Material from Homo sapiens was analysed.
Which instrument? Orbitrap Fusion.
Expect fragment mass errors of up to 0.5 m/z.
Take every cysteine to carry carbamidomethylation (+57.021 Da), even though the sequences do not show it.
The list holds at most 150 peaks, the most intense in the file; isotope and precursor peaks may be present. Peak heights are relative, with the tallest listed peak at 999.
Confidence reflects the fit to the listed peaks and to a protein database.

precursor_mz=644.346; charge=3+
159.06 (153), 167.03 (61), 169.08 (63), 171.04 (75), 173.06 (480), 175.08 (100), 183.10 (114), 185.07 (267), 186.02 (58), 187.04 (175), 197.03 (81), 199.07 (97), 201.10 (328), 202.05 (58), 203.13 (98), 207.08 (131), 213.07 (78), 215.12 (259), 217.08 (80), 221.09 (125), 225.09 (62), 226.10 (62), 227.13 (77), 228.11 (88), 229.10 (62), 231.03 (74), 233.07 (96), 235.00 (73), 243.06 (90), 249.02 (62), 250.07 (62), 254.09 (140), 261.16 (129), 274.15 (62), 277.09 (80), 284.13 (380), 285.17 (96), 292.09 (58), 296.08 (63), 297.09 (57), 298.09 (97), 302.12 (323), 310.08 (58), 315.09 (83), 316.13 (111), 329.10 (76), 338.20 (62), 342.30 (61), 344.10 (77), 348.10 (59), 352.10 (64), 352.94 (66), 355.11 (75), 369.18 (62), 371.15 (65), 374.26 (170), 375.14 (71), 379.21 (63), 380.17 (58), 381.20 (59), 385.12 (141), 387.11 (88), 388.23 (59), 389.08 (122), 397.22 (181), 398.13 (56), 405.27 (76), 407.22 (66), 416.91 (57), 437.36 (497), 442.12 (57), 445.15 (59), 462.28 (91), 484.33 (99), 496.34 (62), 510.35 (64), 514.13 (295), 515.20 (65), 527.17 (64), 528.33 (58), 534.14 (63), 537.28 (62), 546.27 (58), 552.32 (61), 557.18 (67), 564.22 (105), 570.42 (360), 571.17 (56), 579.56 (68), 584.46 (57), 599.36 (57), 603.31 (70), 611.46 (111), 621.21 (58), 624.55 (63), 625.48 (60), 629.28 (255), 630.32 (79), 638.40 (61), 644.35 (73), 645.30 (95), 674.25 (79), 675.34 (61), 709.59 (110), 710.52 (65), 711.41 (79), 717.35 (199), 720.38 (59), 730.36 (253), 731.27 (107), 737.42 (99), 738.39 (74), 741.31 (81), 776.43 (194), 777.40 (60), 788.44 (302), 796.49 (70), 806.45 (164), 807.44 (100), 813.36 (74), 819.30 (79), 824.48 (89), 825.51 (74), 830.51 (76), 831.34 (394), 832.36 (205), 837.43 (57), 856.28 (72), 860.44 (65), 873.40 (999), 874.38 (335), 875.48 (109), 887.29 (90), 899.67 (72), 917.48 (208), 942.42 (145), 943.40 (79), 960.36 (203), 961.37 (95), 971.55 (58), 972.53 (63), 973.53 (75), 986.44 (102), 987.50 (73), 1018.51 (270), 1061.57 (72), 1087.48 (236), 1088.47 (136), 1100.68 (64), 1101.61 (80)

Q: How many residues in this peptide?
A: The peptide has 17 residues.

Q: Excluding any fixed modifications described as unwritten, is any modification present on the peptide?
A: Yes (a heavy SILAC label on K1 and a heavy SILAC label on R17).

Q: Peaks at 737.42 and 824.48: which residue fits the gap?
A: The gap equals 87.06 and corresponds to serine (S), which has a residue mass of 87.03.

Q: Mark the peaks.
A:
m/z 185.07: y1 +R(+10)
m/z 298.09: y2 +L
m/z 385.12: y3 +S
m/z 514.13: y4 +E
m/z 629.28: y5 +D
m/z 315.09: y5++
m/z 730.36: y6 +T
m/z 831.34: y7 +T
m/z 960.36: y8 +E
m/z 250.07: b2 +K(+8)L
m/z 397.22: b3 +F
m/z 199.07: b3++
m/z 510.35: b4 +I
m/z 284.13: b5++ +G
m/z 737.42: b7 +GL
m/z 824.48: b8 +S
m/z 971.55: b9 +F
m/z 709.59: b13++
m/z 813.36: y7-H2O
m/z 379.21: b3-H2O
m/z 720.38: b7-NH3
m/z 806.45: b8-H2O
m/z 398.13: b3 M+1
m/z 515.20: y4 M+1
m/z 630.32: y5 M+1
m/z 731.27: y6 M+1
m/z 807.44: b8-H2O M+1
m/z 832.36: y7 M+1
m/z 961.37: y8 M+1

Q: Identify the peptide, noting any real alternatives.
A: K(+8)LFIGGLSFETTDESLR(+10) [99%]

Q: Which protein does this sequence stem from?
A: Heterogeneous nuclear ribonucleoprotein A1 (HNRNPA1, P09651), residues 15 to 31 (other genes whose proteins hold it: 2).

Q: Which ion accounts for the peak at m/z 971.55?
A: m/z 971.55: b9, the first 9 residues (KLFIGGLSF), charge 1+.